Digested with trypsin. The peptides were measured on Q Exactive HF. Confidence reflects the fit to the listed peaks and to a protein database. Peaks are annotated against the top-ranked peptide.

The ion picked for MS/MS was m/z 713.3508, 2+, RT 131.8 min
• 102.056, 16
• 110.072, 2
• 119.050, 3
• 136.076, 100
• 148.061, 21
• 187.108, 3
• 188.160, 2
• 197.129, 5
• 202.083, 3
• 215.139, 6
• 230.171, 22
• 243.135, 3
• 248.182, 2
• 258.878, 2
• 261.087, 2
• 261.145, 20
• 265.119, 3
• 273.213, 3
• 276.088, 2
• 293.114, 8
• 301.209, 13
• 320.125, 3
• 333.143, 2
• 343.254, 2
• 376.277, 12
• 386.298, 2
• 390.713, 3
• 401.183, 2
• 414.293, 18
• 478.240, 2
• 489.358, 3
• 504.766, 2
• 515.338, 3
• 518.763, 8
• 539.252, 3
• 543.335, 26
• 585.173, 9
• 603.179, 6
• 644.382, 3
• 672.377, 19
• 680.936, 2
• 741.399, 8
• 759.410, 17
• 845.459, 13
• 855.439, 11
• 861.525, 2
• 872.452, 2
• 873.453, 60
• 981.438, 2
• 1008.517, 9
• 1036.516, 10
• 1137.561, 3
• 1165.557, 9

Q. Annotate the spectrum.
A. y1 +E at 148.061, y2 +L at 261.145, b1 +[+229.1629]-A at 301.209, b2 +L at 414.293, b3 +E at 543.335, b4 +E at 672.377, b5 +S at 759.410, b6 +N at 873.453, b7 +Y at 1036.516, b8 +E at 1165.557, y2-H2O at 243.135, b5-H2O at 741.399, b6-H2O at 855.439, a1 at 273.213, a2 at 386.298, a3 at 515.338, a4 at 644.382, a6 at 845.459, a7 at 1008.517, a8 at 1137.561, int(SN) at 202.083, int(YE-CO) at 265.119, int(YE) at 293.114, immonium E at 102.056, immonium Y at 136.076, intact tag at 230.171

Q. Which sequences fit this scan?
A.
  [+229.1629]-ALEESNYELE (prob. 99%)

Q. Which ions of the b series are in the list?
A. b1, b2, b3, b4, b5, b6, b7 and b8.

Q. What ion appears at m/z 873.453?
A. mz=873.453; ion=b6; description=the first 6 residues (ALEESN), charge 1+